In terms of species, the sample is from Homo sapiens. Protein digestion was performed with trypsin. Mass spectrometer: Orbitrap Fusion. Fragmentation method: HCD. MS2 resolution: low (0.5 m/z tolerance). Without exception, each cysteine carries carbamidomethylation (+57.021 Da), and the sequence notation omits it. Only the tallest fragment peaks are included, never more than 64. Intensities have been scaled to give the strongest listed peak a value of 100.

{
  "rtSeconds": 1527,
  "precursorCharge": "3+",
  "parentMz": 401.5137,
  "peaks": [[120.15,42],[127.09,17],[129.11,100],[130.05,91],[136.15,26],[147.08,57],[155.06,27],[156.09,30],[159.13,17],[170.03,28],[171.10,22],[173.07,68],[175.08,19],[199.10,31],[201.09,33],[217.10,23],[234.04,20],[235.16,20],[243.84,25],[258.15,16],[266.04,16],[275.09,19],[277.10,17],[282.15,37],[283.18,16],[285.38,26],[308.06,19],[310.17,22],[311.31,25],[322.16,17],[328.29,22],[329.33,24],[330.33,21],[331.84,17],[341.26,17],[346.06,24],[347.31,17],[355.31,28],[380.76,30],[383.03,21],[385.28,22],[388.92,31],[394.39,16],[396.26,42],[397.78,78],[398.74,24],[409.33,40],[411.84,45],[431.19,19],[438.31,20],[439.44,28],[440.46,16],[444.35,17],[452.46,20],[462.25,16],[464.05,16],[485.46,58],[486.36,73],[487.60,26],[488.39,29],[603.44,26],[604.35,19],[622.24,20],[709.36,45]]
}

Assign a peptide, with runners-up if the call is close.
AEFHHSIM[Oxidation]SQ (prob. 99%)

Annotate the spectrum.
120.15: immonium F, 129.11: y1-H2O, 147.08: y1, 173.07: a2, 201.09: b2, 217.10: y2-NH3, 234.04: y2, 355.31: b6++, 411.84: b7++, 485.46: b8++, 622.24: b5, 709.36: b6